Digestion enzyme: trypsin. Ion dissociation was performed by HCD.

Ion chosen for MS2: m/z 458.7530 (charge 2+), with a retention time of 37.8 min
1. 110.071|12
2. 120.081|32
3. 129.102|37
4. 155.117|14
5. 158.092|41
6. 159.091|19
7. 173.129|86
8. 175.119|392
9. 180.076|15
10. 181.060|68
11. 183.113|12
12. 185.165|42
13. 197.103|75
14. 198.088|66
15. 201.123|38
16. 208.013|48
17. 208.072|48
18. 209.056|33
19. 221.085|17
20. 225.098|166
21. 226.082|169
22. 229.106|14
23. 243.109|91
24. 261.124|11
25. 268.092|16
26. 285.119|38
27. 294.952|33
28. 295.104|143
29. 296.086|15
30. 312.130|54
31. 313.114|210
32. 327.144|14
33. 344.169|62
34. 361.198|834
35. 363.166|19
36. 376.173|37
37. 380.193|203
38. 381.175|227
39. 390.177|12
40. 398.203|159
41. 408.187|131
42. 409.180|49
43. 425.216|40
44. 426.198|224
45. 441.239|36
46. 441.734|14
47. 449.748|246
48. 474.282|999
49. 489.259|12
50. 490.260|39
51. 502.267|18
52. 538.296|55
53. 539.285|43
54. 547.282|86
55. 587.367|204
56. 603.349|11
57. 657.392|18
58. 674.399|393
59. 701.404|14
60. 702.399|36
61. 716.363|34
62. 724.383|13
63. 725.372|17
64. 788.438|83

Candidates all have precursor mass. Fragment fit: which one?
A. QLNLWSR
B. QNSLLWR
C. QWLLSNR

Answer B: QNSLLWR.

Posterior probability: 99%
What each peak is:
ion	m/z
y3	474.282
y2	361.198
y5	674.399
y1	175.119
parent-H2O++	449.748
b4-NH3	426.198
b3-NH3	313.114
y4	587.367
b2-NH3	226.082
b2-H2O	225.098
b2	243.109
internal-SL-CO	173.129
y6	788.438
y2-NH3	344.169
b5-H2O	538.296
b3-H2O	312.130
b5-NH3	539.285
y1-NH3	158.092
b4-H2O	425.216
internal-SL	201.123
W immonium	159.091
b6-H2O	724.383
internal-SL-H2O	183.113